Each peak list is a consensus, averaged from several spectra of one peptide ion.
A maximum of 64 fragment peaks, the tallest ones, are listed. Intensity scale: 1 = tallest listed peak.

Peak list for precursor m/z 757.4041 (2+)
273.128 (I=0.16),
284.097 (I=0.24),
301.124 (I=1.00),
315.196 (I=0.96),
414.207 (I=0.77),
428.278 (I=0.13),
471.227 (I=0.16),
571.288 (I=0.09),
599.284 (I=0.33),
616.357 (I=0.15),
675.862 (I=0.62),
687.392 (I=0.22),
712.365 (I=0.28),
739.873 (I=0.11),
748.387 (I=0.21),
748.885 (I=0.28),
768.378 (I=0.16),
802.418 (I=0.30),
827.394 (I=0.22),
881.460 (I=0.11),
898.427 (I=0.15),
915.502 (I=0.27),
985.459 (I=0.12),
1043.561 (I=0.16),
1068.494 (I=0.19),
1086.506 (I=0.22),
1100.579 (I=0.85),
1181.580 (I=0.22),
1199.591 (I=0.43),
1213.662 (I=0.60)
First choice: YHIGQIDASTIPAK, almost certain
Mods: none; Elemental formula: C68H108N18O21; Calculated mass: 1512.7936 Da; Explained intensity: 94%
Marked peaks: a2 (273.128), b2 (301.124), y3 (315.196), b3 (414.207), y4 (428.278), b4 (471.227), a5 (571.288), b5 (599.284), y6 (616.357), y13²⁺ (675.862), y7 (687.392), b6 (712.365), precursor-H2O²⁺ (748.387), precursor-NH3²⁺ (748.885), y8 (802.418), b7 (827.394), b8 (898.427), y9 (915.502), b9 (985.459), y10 (1043.561), b10-H2O (1068.494), b10 (1086.506), y11 (1100.579), b11-H2O (1181.580), b11 (1199.591), y12 (1213.662)

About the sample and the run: The sample under study is from Zea mays. MS2 fragmentation method: CID.